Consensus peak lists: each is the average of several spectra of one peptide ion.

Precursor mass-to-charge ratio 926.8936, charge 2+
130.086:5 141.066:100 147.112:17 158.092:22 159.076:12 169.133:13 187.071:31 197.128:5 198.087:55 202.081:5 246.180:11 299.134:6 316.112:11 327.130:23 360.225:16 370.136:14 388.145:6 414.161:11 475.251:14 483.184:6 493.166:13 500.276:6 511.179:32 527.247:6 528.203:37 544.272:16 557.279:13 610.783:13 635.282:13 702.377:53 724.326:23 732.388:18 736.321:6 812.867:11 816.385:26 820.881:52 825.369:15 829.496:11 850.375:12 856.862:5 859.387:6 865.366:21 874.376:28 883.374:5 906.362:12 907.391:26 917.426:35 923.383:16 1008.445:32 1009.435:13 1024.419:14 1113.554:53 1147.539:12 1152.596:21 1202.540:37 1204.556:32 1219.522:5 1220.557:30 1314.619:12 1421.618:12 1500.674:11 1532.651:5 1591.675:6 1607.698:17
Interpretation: (+57.02)-GMGESNP(+15.99)VTGNTC(+57.02)DNVK
Certainty: 80%
Competing matches: (+57.02)-GM(+15.99)GESNPVTGNTC(+57.02)DNVK 15%
Source protein: Outer membrane protein A (ompA, P0A910)
Position in protein: 299-315
Fragment annotation, assuming the first: y1 = 147.112 | y2 = 246.180 | y3 = 360.225 | y4 = 475.251 | y5 = 635.282 | y6 = 736.321 | y7 = 850.375 | y8 = 907.391 | y9 = 1008.445 | y11 = 1220.557 | y11++ = 610.783 | y13 = 1421.618 | y15 = 1607.698 | y1-NH3 = 130.086 | y11-H2O = 1202.540 | y14-H2O = 1532.651 | int(GESN) = 388.145 | y9 isotope = 1009.435

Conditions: Species sampled: Escherichia coli. Acquired with HCD fragmentation.